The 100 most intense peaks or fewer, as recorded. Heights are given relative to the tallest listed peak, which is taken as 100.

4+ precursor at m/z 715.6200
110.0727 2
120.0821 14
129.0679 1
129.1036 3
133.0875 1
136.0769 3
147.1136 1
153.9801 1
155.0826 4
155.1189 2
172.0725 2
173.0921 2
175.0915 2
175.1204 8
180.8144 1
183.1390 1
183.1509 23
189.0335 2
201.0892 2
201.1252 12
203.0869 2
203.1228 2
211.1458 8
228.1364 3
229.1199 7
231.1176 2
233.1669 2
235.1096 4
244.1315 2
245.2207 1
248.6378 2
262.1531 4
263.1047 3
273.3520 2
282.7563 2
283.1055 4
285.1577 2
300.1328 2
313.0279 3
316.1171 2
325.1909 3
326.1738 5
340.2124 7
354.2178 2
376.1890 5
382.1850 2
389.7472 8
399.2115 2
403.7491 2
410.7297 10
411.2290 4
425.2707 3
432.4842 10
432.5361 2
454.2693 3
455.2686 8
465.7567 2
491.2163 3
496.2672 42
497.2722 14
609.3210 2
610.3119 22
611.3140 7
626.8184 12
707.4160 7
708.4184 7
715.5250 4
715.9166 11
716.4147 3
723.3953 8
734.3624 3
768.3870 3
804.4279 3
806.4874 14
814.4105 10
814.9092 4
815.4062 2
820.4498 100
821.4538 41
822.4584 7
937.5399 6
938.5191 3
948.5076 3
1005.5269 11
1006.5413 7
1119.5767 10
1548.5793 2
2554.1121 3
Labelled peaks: y1 = 175.1204, y2 = 262.1531, y3 = 399.2115, y4 = 496.2672, y4 2+ = 248.6378, y5 = 610.3119, y6 = 723.3953, y7 = 820.4498, y7 2+ = 410.7297, y8 = 948.5076, y9 = 1005.5269, y10 = 1119.5767, y14 2+ = 804.4279, b2 = 211.1458, b3 = 326.1738, b4 = 454.2693, b7 = 707.4160, b8 = 806.4874, b8 2+ = 403.7491, b12 2+ = 626.8184, b15 2+ = 814.4105, y3-NH3 = 382.1850, y8-H2O 2+ = 465.7567, a2 = 183.1509, GP internal = 155.0826, NG internal = 172.0725, AE-CO internal = 173.0921, MA-CO internal = 175.0915, AE internal = 201.0892, ID-CO internal = 201.1252, MA internal = 203.0869, VM-CO internal = 203.1228, IN internal = 228.1364, ID internal = 229.1199, VM internal = 231.1176, DF-CO internal = 235.1096, DK internal = 244.1315, DF internal = 263.1047, ING internal = 285.1577, NGQ internal = 300.1328, AED internal = 316.1171, PIN internal = 325.1909, DFL internal = 376.1890, DFLD internal = 491.2163, immonium H = 110.0727, immonium F = 120.0821, y7 2+ 13C = 411.2290, y4 13C = 497.2722, y5 13C = 611.3140, b7 13C = 708.4184, b15 2+ 13C = 814.9092, b15 2+ 13C2 = 815.4062, y7 13C = 821.4538, y7 13C2 = 822.4584
Possible sequences:
- PIDKGPVVMAEDFLDINGQPINPHSR 0.99
PTMs: none; Elemental formula: C126H199N35O39S; Mass error: +4.3 ppm; Protein: V-type proton ATPase subunit B, kidney isoform (ATP6V1B1, P15313); Location: 132-157; Precursor neutral mass: 2858.451 Da; Order not fixed by the main ion series: P1-I2, G5-V7, M9-D12, F13-D15

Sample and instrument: Origin (species): Homo sapiens. Digestion enzyme: trypsin. The experiment used HCD for fragmentation.